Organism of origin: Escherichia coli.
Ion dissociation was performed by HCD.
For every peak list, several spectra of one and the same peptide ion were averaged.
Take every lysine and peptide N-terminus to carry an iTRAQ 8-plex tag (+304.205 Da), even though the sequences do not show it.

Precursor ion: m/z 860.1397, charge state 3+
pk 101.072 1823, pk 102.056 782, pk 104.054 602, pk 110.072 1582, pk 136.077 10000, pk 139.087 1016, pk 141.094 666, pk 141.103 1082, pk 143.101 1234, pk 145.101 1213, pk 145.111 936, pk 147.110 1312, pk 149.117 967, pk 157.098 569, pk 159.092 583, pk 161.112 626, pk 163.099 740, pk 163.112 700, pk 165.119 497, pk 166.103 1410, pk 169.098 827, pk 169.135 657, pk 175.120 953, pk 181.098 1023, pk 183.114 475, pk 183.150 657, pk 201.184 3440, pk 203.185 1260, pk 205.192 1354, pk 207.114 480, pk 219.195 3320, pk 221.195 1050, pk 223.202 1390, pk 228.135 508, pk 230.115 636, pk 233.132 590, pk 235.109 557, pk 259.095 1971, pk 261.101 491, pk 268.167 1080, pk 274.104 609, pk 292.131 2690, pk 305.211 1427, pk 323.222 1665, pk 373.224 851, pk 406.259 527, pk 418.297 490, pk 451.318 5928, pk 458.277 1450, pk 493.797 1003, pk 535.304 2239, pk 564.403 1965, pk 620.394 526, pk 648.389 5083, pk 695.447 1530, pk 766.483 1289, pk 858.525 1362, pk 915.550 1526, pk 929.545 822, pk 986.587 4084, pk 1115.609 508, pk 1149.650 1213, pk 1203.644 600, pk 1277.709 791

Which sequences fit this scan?
- TELPIGAYQVSGEYAMIK: 99%

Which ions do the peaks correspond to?
y1 at 451.318, y2 at 564.403, y3 at 695.447, y4 at 766.483, y5 at 929.545, y7 at 1115.609, b1 at 406.259, b2 at 535.304, b3 at 648.389, b5 at 858.525, b6 at 915.550, b7 at 986.587, b8 at 1149.650, b9 at 1277.709, a3 at 620.394, int AY-CO at 207.114, int QV at 228.135, int AY at 235.109, int PIG at 268.167, int SGE at 274.104, int YQ at 292.131, imm(Q) at 101.072, imm(E) at 102.056, imm(M) at 104.054, imm(Y) at 136.077, whole tag at 305.211

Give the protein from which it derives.
Delta-aminolevulinic acid dehydratase (hemB, P0ACB2), residues 263 to 280.

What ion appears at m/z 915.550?
That's b6 at m/z 915.550, in other words the first 6 residues (TELPIG), charge 1+.

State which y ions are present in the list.
y1, y2, y3, y4, y5 and y7.

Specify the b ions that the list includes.
b1, b2, b3, b5, b6, b7, b8 and b9.